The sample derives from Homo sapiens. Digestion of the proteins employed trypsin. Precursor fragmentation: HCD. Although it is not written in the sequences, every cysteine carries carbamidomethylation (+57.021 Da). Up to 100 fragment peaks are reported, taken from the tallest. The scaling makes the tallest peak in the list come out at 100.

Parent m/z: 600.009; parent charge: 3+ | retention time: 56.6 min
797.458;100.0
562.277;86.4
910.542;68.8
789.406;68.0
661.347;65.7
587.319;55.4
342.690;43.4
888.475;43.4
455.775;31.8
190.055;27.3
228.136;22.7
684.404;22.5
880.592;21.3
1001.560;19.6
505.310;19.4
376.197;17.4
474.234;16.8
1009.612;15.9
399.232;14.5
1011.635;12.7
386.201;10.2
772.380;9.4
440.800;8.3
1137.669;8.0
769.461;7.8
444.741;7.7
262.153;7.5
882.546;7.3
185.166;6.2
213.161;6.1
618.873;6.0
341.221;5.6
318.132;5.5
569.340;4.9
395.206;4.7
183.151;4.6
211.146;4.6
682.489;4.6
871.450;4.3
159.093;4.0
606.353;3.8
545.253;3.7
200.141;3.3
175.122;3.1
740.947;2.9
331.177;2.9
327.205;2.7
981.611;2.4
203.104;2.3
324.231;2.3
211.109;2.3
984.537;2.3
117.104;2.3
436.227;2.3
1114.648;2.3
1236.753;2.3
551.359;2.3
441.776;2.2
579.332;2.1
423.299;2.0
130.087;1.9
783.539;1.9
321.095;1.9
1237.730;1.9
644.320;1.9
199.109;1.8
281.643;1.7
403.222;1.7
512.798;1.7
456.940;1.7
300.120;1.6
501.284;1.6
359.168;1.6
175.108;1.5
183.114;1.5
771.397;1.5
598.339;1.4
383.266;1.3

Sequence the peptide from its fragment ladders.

The precursor has m/z 600.009 and charge 3+, which gives a neutral mass of 1797.005 Da.

y ladder from the C-terminus, baseline water + proton = 19.018:
y1 175.122: +156.104 = R
y2 262.153: +87.031 = S
y3 376.197: +114.044 = N
y4 562.277: +186.080 = W
y5 661.347: +99.070 = V
y6 789.406: +128.059 = Q
y7 888.475: +99.069 = V
y8 1001.560: +113.085 = L/I
y9 1114.648: +113.088 = L/I
From the end of the y ladder to the whole peptide (MH+): 683.36 = a stretch of undetermined residues

With a proton (1.007) as the starting point, the b ladder from the N-terminus reads:
b(n) 474.234: +473.227 = a stretch of undetermined residues
b(n) 587.319: +113.085 = L/I
b(n) 797.458: +210.139 = a gap that fits L/I + P (order open)
b(n) 910.542: +113.084 = L/I
b(n) 1009.612: +99.070 = V
b(n) 1137.669: +128.057 = Q

From b 587.319, y 1114.648 and the neutral mass: 97.05 = P

Reading, N- to C-terminus: [gap 473.227]LPLLVQVWNSR (unresolved stretches are given as masses). Mass does not tell L from I, so L stands for either.

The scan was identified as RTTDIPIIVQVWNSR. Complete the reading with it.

RTTD accounts for the 473.227 gap (calc. 473.223).
The peptide's calculated mass is 1796.990 Da.

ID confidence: firm
Marked peaks: Imm-W = 159.093 | internal-TT-28 = 175.108 | y1 = 175.122 | internal-IP-28 = 183.151 | internal-IV-28 = 185.166 | internal-VQ-28 = 200.141 | internal-TT = 203.104 | internal-IP = 211.146 | internal-IV = 213.161 | internal-VQ = 228.136 | y2 = 262.153 | y4^2 = 281.643 | internal-TTD-18 = 300.120 | internal-TTD = 318.132 | internal-IPI = 324.231 | internal-VQV = 327.205 | y5^2 = 331.177 | internal-IVQ = 341.221 | b6^2 = 342.690 | y3-17 = 359.168 | y3 = 376.197 | y6-18^2 = 386.201 | y6^2 = 395.206 | b7^2 = 399.232 | internal-PIIV = 423.299 | y7-17^2 = 436.227 | y7^2 = 444.741 | b8^2 = 455.775 | b4 = 474.234 | y8^2 = 501.284 | b9^2 = 505.310 | y4-17 = 545.253 | internal-PIIVQ = 551.359 | y4 = 562.277 | b10^2 = 569.340 | b5 = 587.319 | y10^2 = 606.353 | b11^2 = 618.873 | y5-17 = 644.320 | y5 = 661.347 | a7 = 769.461 | y6-18 = 771.397 | y6-17 = 772.380 | y6 = 789.406 | b7 = 797.458 | y7-17 = 871.450 | a8 = 882.546 | y7 = 888.475 | b8 = 910.542 | a9 = 981.611 | y8-17 = 984.537 | y8 = 1001.560 | b9 = 1009.612 | y9 = 1114.648 | b10 = 1137.669